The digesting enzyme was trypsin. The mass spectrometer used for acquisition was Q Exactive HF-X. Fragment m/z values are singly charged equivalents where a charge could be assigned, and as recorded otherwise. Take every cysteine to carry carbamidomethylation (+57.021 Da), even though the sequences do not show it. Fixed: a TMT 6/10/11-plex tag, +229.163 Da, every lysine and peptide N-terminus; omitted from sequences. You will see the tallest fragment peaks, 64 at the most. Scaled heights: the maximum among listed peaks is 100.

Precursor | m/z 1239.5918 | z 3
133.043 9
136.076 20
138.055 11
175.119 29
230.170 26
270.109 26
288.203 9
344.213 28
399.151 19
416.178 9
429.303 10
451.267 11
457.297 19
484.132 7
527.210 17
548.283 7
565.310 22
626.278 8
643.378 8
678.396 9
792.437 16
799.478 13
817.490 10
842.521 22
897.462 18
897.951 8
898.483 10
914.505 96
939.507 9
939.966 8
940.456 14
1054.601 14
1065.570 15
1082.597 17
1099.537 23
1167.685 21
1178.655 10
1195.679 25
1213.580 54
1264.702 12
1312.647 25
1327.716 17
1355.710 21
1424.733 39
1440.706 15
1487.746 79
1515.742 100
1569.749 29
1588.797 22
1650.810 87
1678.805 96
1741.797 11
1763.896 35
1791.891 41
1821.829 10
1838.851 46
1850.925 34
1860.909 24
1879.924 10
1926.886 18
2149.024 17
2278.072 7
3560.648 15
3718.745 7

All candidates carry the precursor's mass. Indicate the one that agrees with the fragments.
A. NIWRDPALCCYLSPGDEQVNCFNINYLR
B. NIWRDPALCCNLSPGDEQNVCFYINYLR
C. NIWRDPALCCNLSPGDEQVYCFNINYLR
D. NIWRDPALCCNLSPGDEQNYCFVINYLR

A. Looking at matched b and y ions, we get 26 for A, 14 for B, 17 for C and 14 for D.

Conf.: 99%
Fragment assignments:
ion	m/z
imm. C(cam)	133.043
imm. Y	136.076
y1	175.119
cleaved tag	230.170
internal-PGD	270.109
y2	288.203
b1	344.213
internal-PGDE	399.151
a2	429.303
y3	451.267
b2	457.297
internal-CCY	484.132
internal-PGDEQ	527.210
y4-NH3	548.283
y4	565.310
internal-PGDEQV	626.278
b3	643.378
y5	678.396
y6	792.437
b4	799.478
b5	914.505
y7	939.507
b13^2+	939.966
a7	1054.601
b7-NH3	1065.570
b7	1082.597
y8	1099.537
a8	1167.685
b8-NH3	1178.655
b8	1195.679
y9	1213.580
y10	1312.647
a9	1327.716
b9	1355.710
y11	1440.706
a10	1487.746
b10	1515.742
y12	1569.749
a11	1650.810
b11	1678.805
y14	1741.797
a12	1763.896
b12	1791.891
y15-NH3	1821.829
y15	1838.851
b13-H2O	1860.909